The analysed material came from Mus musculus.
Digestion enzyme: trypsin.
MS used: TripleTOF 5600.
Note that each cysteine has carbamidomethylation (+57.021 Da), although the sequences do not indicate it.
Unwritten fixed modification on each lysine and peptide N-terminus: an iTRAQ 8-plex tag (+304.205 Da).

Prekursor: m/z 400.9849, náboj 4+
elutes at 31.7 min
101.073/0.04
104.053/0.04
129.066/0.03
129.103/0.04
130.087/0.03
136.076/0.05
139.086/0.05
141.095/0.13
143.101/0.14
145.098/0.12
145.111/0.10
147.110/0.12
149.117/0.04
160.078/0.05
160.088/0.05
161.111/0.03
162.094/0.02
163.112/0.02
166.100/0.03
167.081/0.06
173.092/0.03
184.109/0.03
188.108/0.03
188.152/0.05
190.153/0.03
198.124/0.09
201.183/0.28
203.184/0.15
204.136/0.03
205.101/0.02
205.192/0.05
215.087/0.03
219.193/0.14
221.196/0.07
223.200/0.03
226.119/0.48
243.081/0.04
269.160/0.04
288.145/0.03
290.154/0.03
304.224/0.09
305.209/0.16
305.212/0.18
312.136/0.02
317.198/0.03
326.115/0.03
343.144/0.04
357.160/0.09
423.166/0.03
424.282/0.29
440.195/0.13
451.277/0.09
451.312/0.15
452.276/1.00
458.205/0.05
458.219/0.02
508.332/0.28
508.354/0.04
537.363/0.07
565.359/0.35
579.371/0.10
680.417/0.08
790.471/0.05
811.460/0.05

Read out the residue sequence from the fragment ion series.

Converting the precursor at m/z 400.9849 (4+) to neutral mass gives 1599.910 Da.

y series, read from the C-terminus, beginning at water plus a proton (19.018):
y1 451.312: +432.294 = K(+304.21)
y2 508.332: +57.020 = G
y3 579.371: +71.039 = A
y4 680.417: +101.046 = T
y5 811.460: +131.043 = M
The whole peptide (MH+) lies 789.46 above the last y ion, matching a gap that this step does not resolve

From a start of one proton (1.007), the b ions read from the N-terminal end:
b1 452.276: +451.269 = F with the terminal +304.21
b2 565.359: +113.083 = L/I
b4 790.471: +225.112 = tentatively P + Q, order unknown

The steps fix FL[225.112 Da]MTAGK, where a mass stands for residues that they leave open. Leu and Ile weigh the same, so both are written L.

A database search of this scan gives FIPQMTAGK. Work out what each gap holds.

Gap 225.112 -> PQ (225.111)
Whole peptide: calculated 1599.927 Da, measured 1599.910.

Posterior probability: 0.99
Interpreted peaks: 104.053 is immonium M; 305.209 is whole tag; 424.282 is a1; 451.312 is y1; 452.276 is b1; 458.205 is internal PQMT; 508.332 is y2; 537.363 is a2; 565.359 is b2; 579.371 is y3; 680.417 is y4; 790.471 is b4; 811.460 is y5